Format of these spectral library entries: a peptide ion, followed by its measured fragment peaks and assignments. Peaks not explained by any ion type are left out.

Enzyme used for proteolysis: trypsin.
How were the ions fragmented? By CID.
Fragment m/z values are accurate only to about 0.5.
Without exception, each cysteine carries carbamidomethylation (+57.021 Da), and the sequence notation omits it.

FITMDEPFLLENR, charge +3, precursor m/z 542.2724
(266.26,10.3) "y4(2+)"
(289.10,12.4) "y2"
(322.81,25.3) "y5(2+)"
(418.05,62.0) "y3"
(445.18,34.4) "y7(2+)"
(491.49,17.6) "b8(2+)"
(531.19,100.0) "y4"
(604.49,50.2) "b10(2+)"
(644.38,23.4) "y5"
(668.99,24.2) "b11(2+)"
(682.88,45.7) "y11(2+)"
(737.12,10.8) "b6"
(791.43,11.3) "y6"
(834.36,13.7) "b7"
(981.38,38.1) "b8"
(982.36,20.1) "b8 13C"
(1094.51,14.5) "b9"
Est. probability: 0.99

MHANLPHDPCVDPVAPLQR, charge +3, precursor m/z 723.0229
(513.24,20.7) "y4"
(567.26,21.0) "b5"
(584.43,22.3) "y5"
(587.34,16.9) "b10(2+)"
(626.17,37.2) "y11(2+)"
(636.80,22.8) "b11(2+)"
(683.45,34.9) "y6"
(694.31,94.1) "b12(2+)"
(780.52,72.8) "y7"
(781.41,37.1) "y7 13C"
(800.95,46.6) "y14(2+)"
(827.95,28.3) "b15(2+)"
(895.50,29.9) "y8"
(916.35,31.9) "b8"
(950.05,100.0) "y17(2+)"
Est. probability: 0.99

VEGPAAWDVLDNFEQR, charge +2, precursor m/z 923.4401
(693.27,85.7) "y5"
(711.36,24.2) "b7"
(781.12,29.2) "y13(2+)"
(808.41,46.6) "y6"
(809.39,100.0) "y14(2+)"
(826.39,23.8) "b8"
(903.30,38.4) "y7-H2O"
(914.59,40.8) "p-H2O(2+)"
(1020.45,31.8) "y8"
(1135.49,74.2) "y9"
(1153.48,31.8) "b11"
(1321.57,77.1) "y10"
(1322.53,47.0) "y10 13C"
Est. probability: 0.99